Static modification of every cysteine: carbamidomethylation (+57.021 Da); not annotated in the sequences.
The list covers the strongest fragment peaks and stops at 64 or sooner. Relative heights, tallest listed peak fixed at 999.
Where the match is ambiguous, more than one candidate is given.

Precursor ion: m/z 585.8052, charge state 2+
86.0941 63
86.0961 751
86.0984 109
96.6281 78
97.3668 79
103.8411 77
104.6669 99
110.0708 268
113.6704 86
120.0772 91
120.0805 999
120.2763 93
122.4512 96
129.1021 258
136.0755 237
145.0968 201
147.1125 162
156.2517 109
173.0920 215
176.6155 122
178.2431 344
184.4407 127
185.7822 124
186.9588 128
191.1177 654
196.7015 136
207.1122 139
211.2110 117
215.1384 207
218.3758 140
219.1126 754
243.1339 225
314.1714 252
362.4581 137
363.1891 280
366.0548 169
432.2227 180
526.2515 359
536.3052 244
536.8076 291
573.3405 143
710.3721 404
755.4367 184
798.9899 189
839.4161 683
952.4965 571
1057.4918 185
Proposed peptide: FAIEAIYTDK
Assignment confidence: confident, 99%
Modified residues: none
Precursor neutral mass: 1169.596 Da
Order not shown by the fragments: F1-A2, A5-I6, T8-D9
Interpreted peaks: 147.1125 (y1+); 363.1891 (y3+); 526.2515 (y4+); 710.3721 (y6+); 839.4161 (y7+); 952.4965 (y8+); 219.1126 (b2+); 129.1021 (y1-H2O+); 191.1177 (a2+); 215.1384 (int IE-CO); 243.1339 (int IE); 314.1714 (int AIE); 86.0961 (immonium L/I); 120.0805 (immonium F); 136.0755 (immonium Y)

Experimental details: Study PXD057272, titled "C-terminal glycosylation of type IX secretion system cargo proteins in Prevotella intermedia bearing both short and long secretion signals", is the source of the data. The sample is from Prevotella intermedia ATCC 25611 = DSM 20706. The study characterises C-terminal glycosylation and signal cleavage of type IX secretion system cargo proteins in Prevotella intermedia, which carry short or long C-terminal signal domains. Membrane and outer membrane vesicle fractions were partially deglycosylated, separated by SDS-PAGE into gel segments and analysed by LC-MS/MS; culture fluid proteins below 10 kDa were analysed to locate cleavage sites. Sample conditions: strain: ATCC 25611; medium: brain-heart infusion and tryptic soy broth with hemin, vitamin K and cysteine; time: 24 h growth. The proteins underwent trypsin digestion. The mass spectrometer was Orbitrap Fusion Lumos.